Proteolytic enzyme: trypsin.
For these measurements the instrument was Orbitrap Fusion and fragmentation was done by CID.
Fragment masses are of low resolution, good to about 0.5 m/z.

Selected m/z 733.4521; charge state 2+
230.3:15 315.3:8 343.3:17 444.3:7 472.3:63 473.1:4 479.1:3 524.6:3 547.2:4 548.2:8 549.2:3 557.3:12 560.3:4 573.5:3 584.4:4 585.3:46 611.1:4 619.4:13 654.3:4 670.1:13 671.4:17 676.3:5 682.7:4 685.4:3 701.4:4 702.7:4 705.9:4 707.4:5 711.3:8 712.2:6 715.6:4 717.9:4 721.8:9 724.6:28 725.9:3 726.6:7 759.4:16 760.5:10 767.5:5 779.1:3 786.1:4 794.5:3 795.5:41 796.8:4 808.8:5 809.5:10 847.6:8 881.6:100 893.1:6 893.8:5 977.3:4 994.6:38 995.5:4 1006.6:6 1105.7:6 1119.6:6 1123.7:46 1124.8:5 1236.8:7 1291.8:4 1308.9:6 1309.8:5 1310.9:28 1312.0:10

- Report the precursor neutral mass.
  1464.890 Da, calculated as (m/z − 1.00728) × 2.

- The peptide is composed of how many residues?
  11 residues long.

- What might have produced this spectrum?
  (+229.16)-IELPLPNLTAR, very strong

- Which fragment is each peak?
  y_6 671.4, y_8 881.6, y_9 994.6, y_10 1123.7, b_1 343.3, b_2 472.3, b_3 585.3, b_5 795.5, b_7 1006.6, b_8 1119.6, b_10 1291.8, y_10-H2O 1105.7, a_1 315.3, a_2 444.3, a_3 or y_5-NH3 557.3, parent-H2O 2+ 724.6, b_2 isotope 473.1, y_9 isotope 995.5, y_10 isotope 1124.8

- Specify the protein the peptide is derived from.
  Vacuolar protein 8 (PAPYR_12630, A0ABQ8U1J7), residues 950 to 960; it is shared, with other genes numbering 2.

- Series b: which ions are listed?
  b1, b2, b3, b5, b7, b8 and b10.

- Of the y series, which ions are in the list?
  y6, y8, y9 and y10.

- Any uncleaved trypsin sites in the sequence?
  No.